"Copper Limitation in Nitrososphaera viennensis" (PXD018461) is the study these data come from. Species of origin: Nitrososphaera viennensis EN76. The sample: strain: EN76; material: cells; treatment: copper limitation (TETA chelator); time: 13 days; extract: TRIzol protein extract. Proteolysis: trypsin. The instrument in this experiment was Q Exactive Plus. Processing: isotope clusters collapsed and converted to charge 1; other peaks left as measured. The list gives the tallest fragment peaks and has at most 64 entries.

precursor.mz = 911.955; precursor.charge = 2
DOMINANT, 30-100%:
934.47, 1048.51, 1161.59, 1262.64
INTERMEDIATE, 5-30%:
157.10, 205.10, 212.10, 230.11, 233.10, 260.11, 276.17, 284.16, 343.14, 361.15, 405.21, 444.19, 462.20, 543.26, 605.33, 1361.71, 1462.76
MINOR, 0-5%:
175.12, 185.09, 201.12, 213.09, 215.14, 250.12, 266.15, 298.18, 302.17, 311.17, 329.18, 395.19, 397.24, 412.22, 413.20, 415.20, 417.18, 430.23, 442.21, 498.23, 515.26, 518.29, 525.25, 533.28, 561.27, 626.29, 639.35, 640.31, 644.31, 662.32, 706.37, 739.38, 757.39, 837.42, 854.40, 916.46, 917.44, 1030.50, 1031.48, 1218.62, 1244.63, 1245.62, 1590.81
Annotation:
175.12 y1
276.17 y2
405.21 y3
518.29 y4
605.33 y5
706.37 y6
837.42 y7
934.47 y8
1048.51 y9
1161.59 y10
1262.64 y11
1361.71 y12
1462.76 y13
1590.81 y14
233.10 b2
361.15 b3
462.20 b4
561.27 b5
662.32 b6
916.46 y8-H2O
917.44 y8-NH3
1030.50 y9-H2O
1031.48 y9-NH3
1244.63 y11-H2O
1245.62 y11-NH3
343.14 b3-H2O
444.19 b4-H2O
543.26 b5-H2O
644.31 b6-H2O
757.39 b7-H2O
205.10 a2
533.28 a5
201.12 internal TV
212.10 internal NP
215.14 internal TL
230.11 internal QT
260.11 internal MQ
284.16 internal TVT-H2O
302.17 internal TVT
311.17 internal QTV-H2O
329.18 internal QTV
417.18 internal PMTS
430.23 internal QTVT
Sequence: TMQTVTLNPMTSIETR - 99%
Mods: none
Formula: C75H131N21O27S2
Intensity explained: 90%
Bonds covered: 14 of 15
From protein: Putative polyketide cyclase/dehydrase (NVIE_011330, A0A060HFH4)
Position in protein: 60-75
Taxon: Nitrososphaera viennensis
Precursor neutral mass: 1821.895 Da